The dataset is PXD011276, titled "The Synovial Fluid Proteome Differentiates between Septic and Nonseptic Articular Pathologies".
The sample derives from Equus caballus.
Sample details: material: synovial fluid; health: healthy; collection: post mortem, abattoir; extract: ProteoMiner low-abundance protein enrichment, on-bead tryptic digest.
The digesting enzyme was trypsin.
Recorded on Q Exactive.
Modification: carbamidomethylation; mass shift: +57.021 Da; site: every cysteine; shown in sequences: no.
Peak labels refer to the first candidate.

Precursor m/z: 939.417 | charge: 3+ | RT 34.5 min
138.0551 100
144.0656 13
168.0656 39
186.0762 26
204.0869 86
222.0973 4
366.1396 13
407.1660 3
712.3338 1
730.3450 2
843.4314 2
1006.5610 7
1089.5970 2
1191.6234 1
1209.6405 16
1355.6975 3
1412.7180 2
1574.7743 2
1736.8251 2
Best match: no confident match
Measured neutral mass: 2815.229 Da